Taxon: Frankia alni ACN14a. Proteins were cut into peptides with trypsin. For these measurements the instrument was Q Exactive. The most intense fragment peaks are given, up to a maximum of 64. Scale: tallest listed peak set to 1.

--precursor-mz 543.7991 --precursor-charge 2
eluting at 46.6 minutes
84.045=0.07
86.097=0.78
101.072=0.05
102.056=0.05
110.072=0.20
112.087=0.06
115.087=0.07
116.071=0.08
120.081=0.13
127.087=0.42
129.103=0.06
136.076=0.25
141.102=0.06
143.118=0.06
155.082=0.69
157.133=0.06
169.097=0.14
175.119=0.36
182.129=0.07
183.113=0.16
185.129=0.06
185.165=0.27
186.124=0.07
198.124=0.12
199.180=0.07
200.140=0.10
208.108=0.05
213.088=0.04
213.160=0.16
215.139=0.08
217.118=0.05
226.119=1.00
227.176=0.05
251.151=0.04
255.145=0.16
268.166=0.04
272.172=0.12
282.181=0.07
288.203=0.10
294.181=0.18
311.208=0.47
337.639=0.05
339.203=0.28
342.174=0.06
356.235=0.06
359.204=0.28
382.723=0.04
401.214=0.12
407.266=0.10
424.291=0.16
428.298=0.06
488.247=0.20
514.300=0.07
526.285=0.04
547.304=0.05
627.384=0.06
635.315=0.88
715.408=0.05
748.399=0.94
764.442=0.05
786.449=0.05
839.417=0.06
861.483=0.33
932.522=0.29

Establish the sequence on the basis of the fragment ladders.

Precursor m/z = 543.7991, charge = 2+, neutral mass = 1085.584 Da.

y series | from C-terminus | start H2O + H+ (19.018):
y1 175.119: +156.101 = R
y2 272.172: +97.053 = P
y3 359.204: +87.032 = S
y4 488.247: +129.043 = E
y5 635.315: +147.068 = F
y6 748.399: +113.084 = L/I
y7 861.483: +113.084 = L/I
y8 932.522: +71.039 = A
Delta (MH+ - last y): 154.07 = tentatively G + P, order unknown

Reading from the N-terminal end, the b series starts at a proton (1.007):
b2 155.082: +154.075 = tentatively G + P, order unknown
b3 226.119: +71.037 = A
b4 339.203: +113.084 = L/I

Together the steps give <gap 154.075>ALLFESPR, with each open stretch written as its mass. Read L as L or I.

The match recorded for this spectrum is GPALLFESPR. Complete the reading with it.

154.075: GP, 154.074 by calculation
Whole peptide: calculated 1085.587 Da, measured 1085.584.

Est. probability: 99%
Ions assigned:
* 175.119 = y1 +R
* 272.172 = y2 +P
* 359.204 = y3 +S
* 488.247 = y4 +E
* 635.315 = y5 +F
* 748.399 = y6 +L
* 861.483 = y7 +L
* 932.522 = y8 +A
* 155.082 = b2 +GP
* 226.119 = b3 +A
* 339.203 = b4 +L
* 255.145 = y2-NH3
* 342.174 = y3-NH3
* 208.108 = b3-H2O
* 127.087 = a2
* 198.124 = a3
* 311.208 = a4
* 141.102 = int PA-CO
* 157.133 = int AL-CO
* 169.097 = int PA
* 185.129 = int AL
* 199.180 = int LL-CO
* 227.176 = int LL
* 282.181 = int PAL
* 84.045 = immonium E-H2O
* 86.097 = immonium L/I
* 102.056 = immonium E
* 112.087 = immonium R-NH3
* 120.081 = immonium F